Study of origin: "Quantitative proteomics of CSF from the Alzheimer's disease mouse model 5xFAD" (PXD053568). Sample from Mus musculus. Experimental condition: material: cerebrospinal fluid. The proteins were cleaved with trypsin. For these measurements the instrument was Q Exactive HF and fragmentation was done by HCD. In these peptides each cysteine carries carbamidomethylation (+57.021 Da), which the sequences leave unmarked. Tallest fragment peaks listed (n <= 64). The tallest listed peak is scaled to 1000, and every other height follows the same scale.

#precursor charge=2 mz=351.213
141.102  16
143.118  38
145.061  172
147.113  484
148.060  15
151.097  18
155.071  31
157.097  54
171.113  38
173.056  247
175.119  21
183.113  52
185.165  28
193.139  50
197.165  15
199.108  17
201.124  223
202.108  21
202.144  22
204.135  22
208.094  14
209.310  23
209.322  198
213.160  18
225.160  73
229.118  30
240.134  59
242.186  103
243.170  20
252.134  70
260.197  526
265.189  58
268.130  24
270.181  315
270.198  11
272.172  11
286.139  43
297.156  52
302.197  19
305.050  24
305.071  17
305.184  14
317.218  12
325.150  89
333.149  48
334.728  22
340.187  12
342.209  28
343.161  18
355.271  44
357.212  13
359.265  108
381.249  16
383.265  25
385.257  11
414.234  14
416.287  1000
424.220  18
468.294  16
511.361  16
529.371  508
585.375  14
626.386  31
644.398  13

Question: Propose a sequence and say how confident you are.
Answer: GDLGVLK (confidence 0.99)

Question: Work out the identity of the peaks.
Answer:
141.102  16 ?
143.118  38 int. LG-CO
145.061  172 a2
147.113  484 y1
148.060  15 ?
151.097  18 ?
155.071  31 ?
157.097  54 int. GV
171.113  38 int. LG
173.056  247 b2
175.119  21 ?
183.113  52 ?
185.165  28 int. VL-CO
193.139  50 ?
197.165  15 ?
199.108  17 ?
201.124  223 int. DL-CO
202.108  21 ?
202.144  22 ?
204.135  22 ?
208.094  14 ?
209.310  23 ?
209.322  198 ?
213.160  18 int. VL
225.160  73 ?
229.118  30 int. DL
240.134  59 ?
242.186  103 y2-H2O
243.170  20 y2-NH3
252.134  70 ?
260.197  526 y2
265.189  58 y5^2+
268.130  24 b3-H2O
270.181  315 int. LGV
270.198  11 ?
272.172  11 ?
286.139  43 b3
297.156  52 ?
302.197  19 ?
305.050  24 ?
305.071  17 ?
305.184  14 ?
317.218  12 ?
325.150  89 b4-H2O
333.149  48 ?
334.728  22 ?
340.187  12 ?
342.209  28 p-H2O^2+
343.161  18 b4
355.271  44 ?
357.212  13 ?
359.265  108 y3
381.249  16 ?
383.265  25 int. LGVL
385.257  11 ?
414.234  14 ?
416.287  1000 y4
424.220  18 b5-H2O
468.294  16 ?
511.361  16 ?
529.371  508 y5
585.375  14 ?
626.386  31 y6-H2O
644.398  13 y6

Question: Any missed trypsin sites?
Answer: It has none.